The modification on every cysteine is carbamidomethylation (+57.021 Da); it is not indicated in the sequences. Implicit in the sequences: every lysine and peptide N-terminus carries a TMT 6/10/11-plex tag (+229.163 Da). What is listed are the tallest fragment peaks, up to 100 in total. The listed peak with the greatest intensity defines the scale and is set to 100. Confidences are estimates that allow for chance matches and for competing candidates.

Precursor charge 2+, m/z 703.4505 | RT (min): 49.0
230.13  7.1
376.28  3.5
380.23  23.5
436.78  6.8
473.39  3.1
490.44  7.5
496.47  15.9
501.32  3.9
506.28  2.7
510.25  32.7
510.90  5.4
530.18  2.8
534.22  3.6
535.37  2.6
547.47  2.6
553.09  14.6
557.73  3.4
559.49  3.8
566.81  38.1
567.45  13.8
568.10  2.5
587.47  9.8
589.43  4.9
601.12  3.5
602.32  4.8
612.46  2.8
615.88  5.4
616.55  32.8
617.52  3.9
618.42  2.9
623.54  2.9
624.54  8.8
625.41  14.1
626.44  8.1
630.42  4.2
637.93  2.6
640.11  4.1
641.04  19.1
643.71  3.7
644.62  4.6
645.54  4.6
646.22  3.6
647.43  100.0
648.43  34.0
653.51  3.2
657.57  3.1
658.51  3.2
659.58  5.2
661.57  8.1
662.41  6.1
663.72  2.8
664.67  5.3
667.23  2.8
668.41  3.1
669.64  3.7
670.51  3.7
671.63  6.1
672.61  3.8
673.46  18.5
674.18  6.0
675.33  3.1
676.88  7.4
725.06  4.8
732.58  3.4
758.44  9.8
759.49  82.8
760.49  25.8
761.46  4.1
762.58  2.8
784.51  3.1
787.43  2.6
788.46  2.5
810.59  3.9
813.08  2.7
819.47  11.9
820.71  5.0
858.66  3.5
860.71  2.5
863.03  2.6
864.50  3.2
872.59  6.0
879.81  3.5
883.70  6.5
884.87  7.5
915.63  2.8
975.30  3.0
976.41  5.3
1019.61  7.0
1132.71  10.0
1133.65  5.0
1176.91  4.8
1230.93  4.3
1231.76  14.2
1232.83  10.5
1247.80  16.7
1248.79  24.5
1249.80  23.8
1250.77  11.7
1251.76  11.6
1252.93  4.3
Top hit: KGDLFLVR
Confidence in the match: confident
Error: +0.4 ppm
Intensity explained: 46%
Bonds covered: 6 of 7
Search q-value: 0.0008
Taxon: Pelagomonas calceolata
Fragment assignments: 647.43 (y5), 819.47 (y7), 587.47 (b1), 759.49 (b3), 872.59 (b4), 1019.61 (b5), 510.25 (b5^2), 1132.71 (b6), 566.81 (b6^2), 1231.76 (b7), 630.42 (y5-17), 559.49 (a1), 616.55 (a2), 648.43 (y5 isotope), 760.49 (b3 isotope), 1133.65 (b6 isotope), 1232.83 (b7 isotope)

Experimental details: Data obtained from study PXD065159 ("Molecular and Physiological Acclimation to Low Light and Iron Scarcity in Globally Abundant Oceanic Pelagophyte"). The biological material was derived from Pelagomonas calceolata. Sample conditions: strain: CCMP1756; material: cells; medium: Aquil synthetic seawater; mixed conditions: iron replete, deplete and resupply at high and low light, day and night, plus pooled reference; fraction: 9. Digestion enzyme: trypsin. Data were collected with CID fragmentation on LTQ Orbitrap Velos. Fragments were measured at unit resolution, so match them within 0.5 m/z.